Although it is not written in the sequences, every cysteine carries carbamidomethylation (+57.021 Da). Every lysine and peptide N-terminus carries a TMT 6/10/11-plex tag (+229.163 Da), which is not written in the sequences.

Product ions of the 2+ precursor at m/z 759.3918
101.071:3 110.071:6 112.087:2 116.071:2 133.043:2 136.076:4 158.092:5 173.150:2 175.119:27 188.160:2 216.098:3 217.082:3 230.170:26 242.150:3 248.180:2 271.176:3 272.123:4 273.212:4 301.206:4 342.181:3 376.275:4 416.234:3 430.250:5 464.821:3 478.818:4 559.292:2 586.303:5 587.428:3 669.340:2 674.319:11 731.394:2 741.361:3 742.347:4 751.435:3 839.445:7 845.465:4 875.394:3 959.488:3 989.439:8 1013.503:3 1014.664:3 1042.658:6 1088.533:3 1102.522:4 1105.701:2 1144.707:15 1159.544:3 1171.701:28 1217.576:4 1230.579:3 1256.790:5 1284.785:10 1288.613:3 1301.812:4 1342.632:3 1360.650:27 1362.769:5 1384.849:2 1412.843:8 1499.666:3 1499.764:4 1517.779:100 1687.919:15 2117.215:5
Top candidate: AEEDSGGNLGALR - firm, 99%
PTMs: only the fixed ones
Theoretical neutral mass: 1516.7684 Da
Intensity explained: 49%
Bonds covered: 10 of 12
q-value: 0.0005
Protein: RasGAP-activating-like protein 1 (RASAL1, O95294)
Protein positions: 239-251
Neutral mass: 1516.769 Da
Residues the ladder does not order: S5-G7
Identified fragments: 112.087 [imm(R-NH3)], 158.092 [y1-NH3], 175.119 [y1], 230.170 [cleaved tag], 242.150 [LGA internal], 271.176 [y2-NH3], 273.212 [a1], 301.206 [b1], 430.250 [b2], 559.292 [b3], 674.319 [b4], 875.394 [b7], 959.488 [y10], 989.439 [b8], 1088.533 [y11], 1102.522 [b9], 1159.544 [b10], 1217.576 [y12], 1230.579 [b11], 1517.779 [parent]

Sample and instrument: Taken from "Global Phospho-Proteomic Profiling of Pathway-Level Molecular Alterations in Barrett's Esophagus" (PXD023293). Organism: Homo sapiens. Recorded for this sample: material: esophageal biopsy; multiplexed: Barrett's esophagus, paired adjacent normal and non-Barrett's control biopsies. enzyme=trypsin. Which instrument? Q Exactive HF-X. Fragments with a clear isotope pattern were recalculated as singly charged ions.